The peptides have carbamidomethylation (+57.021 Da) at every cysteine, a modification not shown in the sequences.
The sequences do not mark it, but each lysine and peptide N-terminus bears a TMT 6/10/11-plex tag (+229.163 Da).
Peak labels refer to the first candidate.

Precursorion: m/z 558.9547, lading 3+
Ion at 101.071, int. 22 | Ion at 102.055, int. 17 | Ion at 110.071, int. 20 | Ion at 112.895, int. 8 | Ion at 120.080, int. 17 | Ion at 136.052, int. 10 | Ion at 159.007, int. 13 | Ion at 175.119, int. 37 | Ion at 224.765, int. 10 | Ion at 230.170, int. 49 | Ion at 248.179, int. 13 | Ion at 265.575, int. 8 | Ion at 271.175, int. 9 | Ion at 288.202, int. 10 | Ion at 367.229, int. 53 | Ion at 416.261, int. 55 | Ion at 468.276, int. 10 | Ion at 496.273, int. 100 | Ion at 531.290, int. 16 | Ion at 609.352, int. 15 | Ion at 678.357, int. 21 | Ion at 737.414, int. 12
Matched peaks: 175.119 = y1, 288.202 = y2, 416.261 = y3, 531.290 = y4, 678.357 = y5, 367.229 = b1, 496.273 = b2, 609.352 = b3, 737.414 = b4, 271.175 = y2-17, 468.276 = a2, 101.071 = immonium Q, 102.055 = immonium E, 110.071 = immonium H, 120.080 = immonium F, 230.170 = whole tag
Shortlist: {"HEIQEMFDQLR": "99%"}
Modifications: only the fixed ones
Monoisotopic mass: 1673.8398 Da
Precursor error: +1.5 ppm
Matched intensity: 88%
Species: Homo sapiens
Precursor neutral mass: 1673.842 Da
Order taken from the database: E5-M6

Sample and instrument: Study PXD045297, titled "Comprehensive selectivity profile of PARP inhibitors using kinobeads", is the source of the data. The analysed material came from Homo sapiens. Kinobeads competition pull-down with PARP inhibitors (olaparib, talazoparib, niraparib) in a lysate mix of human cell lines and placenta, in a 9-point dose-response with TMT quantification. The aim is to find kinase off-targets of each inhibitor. Proteolysis was carried out with trypsin.